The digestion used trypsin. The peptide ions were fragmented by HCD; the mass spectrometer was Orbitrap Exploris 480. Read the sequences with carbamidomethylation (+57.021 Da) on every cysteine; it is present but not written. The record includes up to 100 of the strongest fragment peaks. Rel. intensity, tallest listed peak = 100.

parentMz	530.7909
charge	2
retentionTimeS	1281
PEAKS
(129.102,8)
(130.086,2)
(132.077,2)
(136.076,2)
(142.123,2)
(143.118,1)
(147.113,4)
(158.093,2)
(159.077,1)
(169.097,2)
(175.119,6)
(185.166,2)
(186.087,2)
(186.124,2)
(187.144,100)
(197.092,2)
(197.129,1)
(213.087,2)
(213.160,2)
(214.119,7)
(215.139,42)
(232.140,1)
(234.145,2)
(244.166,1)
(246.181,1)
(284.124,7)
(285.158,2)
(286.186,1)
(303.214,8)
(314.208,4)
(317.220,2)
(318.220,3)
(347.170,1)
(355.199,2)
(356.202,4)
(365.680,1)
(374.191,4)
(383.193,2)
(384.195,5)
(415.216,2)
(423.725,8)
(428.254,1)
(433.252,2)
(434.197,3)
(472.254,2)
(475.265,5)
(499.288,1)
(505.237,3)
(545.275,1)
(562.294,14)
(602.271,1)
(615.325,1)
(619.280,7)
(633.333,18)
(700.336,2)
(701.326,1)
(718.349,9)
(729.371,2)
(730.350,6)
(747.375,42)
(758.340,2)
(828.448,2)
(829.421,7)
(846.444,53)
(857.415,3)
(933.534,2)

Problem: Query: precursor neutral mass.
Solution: It comes to 1059.567 Da, via (m/z − 1.00728) × 2.

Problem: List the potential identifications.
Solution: TIVNASGDRK
Confidence in the match: secure

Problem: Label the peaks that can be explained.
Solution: {"147.11": "y1", "303.21": "y2", "475.27": "y4", "562.29": "y5", "633.33": "y6", "747.38": "y7", "374.19": "y7++", "846.44": "y8", "423.73": "y8++", "215.14": "b2", "314.21": "b3", "428.25": "b4", "499.29": "b5", "129.10": "y1-H2O", "130.09": "y1-NH3", "286.19": "y2-NH3", "615.33": "y6-H2O", "729.37": "y7-H2O", "730.35": "y7-NH3", "365.68": "y7-NH3++", "829.42": "y8-NH3", "415.22": "y8-NH3++", "197.13": "b2-H2O", "187.14": "a2", "158.09": "int. NA-CO", "159.08": "int. AS", "185.17": "int. IV-CO", "186.09": "int. NA", "186.12": "int. VN-CO", "213.16": "int. IV", "214.12": "int. VN", "285.16": "int. VNA"}

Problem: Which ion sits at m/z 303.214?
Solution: The ion y2 accounts for m/z 303.214: the last 2 residues (RK), charge 1+.

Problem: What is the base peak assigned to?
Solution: m/z 187.144 is a2: the first 2 residues (TI), charge 1+, minus CO.